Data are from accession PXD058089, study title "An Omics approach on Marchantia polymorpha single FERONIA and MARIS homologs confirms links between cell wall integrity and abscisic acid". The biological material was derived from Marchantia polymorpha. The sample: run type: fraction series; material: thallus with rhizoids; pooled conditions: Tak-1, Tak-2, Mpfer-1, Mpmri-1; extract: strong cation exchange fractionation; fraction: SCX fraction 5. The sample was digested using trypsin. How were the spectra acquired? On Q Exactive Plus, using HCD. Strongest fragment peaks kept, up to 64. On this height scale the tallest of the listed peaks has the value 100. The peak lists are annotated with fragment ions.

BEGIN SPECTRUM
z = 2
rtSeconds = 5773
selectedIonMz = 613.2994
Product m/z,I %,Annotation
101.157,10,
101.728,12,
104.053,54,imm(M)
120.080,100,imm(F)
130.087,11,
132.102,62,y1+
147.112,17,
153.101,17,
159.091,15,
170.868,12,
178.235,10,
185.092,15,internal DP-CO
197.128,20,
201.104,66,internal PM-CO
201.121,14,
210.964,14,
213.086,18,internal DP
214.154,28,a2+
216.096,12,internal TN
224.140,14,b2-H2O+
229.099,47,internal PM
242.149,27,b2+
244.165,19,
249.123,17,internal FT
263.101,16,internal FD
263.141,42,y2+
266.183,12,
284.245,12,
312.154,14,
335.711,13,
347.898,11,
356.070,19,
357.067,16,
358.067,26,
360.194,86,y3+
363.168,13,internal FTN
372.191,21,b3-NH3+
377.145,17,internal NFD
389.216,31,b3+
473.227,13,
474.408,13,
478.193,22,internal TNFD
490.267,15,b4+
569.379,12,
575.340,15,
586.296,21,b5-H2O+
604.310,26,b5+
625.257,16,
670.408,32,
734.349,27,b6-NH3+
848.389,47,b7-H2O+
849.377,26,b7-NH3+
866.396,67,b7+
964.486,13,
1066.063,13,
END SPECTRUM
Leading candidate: QLFTNFDPML, probability 99%
Modifications: none; Molecular formula: C57H84N12O16S; Calculated mass: 1224.5849 Da; Precursor mass error: -0.5 ppm; Bond coverage: 7 of 9; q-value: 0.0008; Neutral mass: 1224.584 Da; Residues whose order the peaks leave open: Q1-L2, F6-D7